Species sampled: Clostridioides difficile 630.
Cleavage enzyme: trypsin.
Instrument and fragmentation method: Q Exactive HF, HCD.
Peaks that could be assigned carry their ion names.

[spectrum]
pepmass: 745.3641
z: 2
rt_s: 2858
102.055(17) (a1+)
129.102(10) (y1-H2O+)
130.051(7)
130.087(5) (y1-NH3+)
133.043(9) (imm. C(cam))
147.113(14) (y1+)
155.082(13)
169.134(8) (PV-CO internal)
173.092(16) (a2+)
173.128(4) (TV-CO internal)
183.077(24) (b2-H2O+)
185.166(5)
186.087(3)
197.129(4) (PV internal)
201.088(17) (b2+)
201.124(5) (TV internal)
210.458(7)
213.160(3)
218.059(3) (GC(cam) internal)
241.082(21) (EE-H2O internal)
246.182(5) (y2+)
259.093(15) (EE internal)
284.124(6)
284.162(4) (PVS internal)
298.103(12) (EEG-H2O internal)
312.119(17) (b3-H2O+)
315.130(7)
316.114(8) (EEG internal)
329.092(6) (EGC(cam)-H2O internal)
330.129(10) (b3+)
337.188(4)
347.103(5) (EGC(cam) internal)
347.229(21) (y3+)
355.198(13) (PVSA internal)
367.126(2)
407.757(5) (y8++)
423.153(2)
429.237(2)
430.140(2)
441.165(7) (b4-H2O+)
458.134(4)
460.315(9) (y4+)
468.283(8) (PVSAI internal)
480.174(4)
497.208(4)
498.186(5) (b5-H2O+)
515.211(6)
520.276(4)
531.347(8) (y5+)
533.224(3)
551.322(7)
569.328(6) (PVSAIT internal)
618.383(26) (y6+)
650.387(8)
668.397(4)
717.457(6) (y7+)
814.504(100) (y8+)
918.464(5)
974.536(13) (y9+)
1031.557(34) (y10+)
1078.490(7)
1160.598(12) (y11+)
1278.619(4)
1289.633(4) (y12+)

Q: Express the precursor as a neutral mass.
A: 1488.714 Da, calculated as (m/z − 1.00728) × 2.

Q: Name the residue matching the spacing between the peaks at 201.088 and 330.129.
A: The match is glutamate (E): gap 129.041, residue mass 129.043.

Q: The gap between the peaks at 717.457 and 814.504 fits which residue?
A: The peaks are 97.047 apart, matching proline (P) with residue mass 97.053.

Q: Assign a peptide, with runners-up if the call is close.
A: EAEEGC(cam)PVSAITVK
Posterior probability: 99%
Next best: nothing close

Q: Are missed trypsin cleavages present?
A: None present.

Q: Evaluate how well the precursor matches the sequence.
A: The m/z should be 745.3638 in theory, so the error is +0.4 ppm.

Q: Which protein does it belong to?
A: Ferredoxin (CD630_36051, Q181K9), residues 49 to 62.